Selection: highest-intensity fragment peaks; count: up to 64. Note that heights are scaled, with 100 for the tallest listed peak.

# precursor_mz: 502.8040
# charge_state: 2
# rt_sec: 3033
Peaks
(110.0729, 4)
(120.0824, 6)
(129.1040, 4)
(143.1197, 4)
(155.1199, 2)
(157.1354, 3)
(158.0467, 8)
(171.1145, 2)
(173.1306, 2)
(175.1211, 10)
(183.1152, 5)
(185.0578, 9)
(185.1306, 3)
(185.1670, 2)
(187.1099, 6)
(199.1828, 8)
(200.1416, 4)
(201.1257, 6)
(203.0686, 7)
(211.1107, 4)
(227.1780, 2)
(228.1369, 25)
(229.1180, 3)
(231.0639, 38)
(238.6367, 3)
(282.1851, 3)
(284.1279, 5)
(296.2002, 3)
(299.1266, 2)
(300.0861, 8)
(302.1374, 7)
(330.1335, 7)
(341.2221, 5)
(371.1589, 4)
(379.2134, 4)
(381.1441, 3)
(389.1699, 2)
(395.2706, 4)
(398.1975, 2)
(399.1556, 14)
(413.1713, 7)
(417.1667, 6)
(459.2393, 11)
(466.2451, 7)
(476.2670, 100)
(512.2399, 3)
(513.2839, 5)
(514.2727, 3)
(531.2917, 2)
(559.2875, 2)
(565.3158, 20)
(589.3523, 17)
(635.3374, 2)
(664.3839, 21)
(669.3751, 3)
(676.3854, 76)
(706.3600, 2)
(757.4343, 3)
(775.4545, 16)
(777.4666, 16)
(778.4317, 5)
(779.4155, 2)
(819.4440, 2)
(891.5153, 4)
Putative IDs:
1. LNIVVSGFR	99%
Chemical formula: C46H77N13O12 | Calculated mass: 1003.5815 Da | Error: +11.9 ppm | Share of listed intensity explained: 22% | Bonds covered: 7 of 8 | Observed mass: 1003.593 Da
Fragment annotation: 120.08 is Imm-F, 175.12 is y1, 200.14 is a2, 211.11 is b2-NH3, 228.14 is b2, 341.22 is b3, 379.21 is y3, 466.25 is y4, 565.32 is y5, 664.38 is y6, 777.47 is y7, 891.52 is y8

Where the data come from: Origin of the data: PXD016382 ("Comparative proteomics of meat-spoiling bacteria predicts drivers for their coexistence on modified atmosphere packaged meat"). Sample conditions: material: bacterial cells; medium: meat simulation medium; time: exponential growth phase. The proteins were cleaved with trypsin. The mass spectrometer used was Q Exactive HF-X, with HCD as the fragmentation method.